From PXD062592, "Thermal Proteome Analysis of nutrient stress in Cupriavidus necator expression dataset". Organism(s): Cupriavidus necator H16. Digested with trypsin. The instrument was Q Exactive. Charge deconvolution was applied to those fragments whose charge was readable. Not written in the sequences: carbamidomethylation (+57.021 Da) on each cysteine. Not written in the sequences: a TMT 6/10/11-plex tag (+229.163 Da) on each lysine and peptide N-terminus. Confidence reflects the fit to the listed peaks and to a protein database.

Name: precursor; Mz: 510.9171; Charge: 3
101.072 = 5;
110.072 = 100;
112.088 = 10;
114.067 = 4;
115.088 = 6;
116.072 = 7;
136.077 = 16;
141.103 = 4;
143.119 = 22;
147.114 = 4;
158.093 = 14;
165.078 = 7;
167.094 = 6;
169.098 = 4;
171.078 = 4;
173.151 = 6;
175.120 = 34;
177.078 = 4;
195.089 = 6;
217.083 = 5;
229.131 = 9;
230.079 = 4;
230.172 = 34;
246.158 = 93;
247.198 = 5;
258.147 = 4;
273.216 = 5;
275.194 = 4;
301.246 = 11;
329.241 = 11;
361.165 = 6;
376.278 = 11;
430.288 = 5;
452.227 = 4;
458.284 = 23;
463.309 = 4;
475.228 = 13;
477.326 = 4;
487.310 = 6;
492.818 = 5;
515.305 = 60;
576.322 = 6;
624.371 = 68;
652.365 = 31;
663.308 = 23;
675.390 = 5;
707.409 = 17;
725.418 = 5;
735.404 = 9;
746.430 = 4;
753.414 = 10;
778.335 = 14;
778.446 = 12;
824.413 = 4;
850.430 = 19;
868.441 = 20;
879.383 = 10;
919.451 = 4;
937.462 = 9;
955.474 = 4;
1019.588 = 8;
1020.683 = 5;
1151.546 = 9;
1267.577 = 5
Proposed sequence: VEGHTDSTGGDAR [0.99]
Mods: only the fixed ones | Calculated monoisotopic mass: 1529.7273 Da | Precursor mass error: +1.4 ppm | Matched intensity: 76% | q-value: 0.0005 | Residues whose order the peaks leave open: G9-D11
Matched peaks:
101.072 = 5 [n/a];
110.072 = 100 [immonium H];
112.088 = 10 [immonium R-NH3];
114.067 = 4 [n/a];
115.088 = 6 [n/a];
116.072 = 7 [n/a];
136.077 = 16 [n/a];
141.103 = 4 [n/a];
143.119 = 22 [n/a];
147.114 = 4 [n/a];
158.093 = 14 [y1-NH3];
165.078 = 7 [n/a];
167.094 = 6 [int. GH-CO];
169.098 = 4 [n/a];
171.078 = 4 [n/a];
173.151 = 6 [n/a];
175.120 = 34 [y1];
177.078 = 4 [n/a];
195.089 = 6 [int. GH];
217.083 = 5 [int. TD];
229.131 = 9 [y2-NH3];
230.079 = 4 [int. GGD];
230.172 = 34 [tag ion];
246.158 = 93 [y2];
247.198 = 5 [n/a];
258.147 = 4 [n/a];
273.216 = 5 [n/a];
275.194 = 4 [n/a];
301.246 = 11 [a1];
329.241 = 11 [b1];
361.165 = 6 [n/a];
376.278 = 11 [n/a];
430.288 = 5 [a2];
452.227 = 4 [n/a];
458.284 = 23 [b2];
463.309 = 4 [n/a];
475.228 = 13 [y5];
477.326 = 4 [n/a];
487.310 = 6 [a3];
492.818 = 5 [n/a];
515.305 = 60 [b3];
576.322 = 6 [n/a];
624.371 = 68 [a4];
652.365 = 31 [b4];
663.308 = 23 [y7];
675.390 = 5 [n/a];
707.409 = 17 [n/a];
725.418 = 5 [a5];
735.404 = 9 [b5-H2O];
746.430 = 4 [n/a];
753.414 = 10 [b5];
778.335 = 14 [y8];
778.446 = 12 [n/a];
824.413 = 4 [n/a];
850.430 = 19 [b6-H2O];
868.441 = 20 [b6];
879.383 = 10 [y9];
919.451 = 4 [n/a];
937.462 = 9 [b7-H2O];
955.474 = 4 [b7];
1019.588 = 8 [n/a];
1020.683 = 5 [n/a];
1151.546 = 9 [n/a];
1267.577 = 5 [b11-H2O]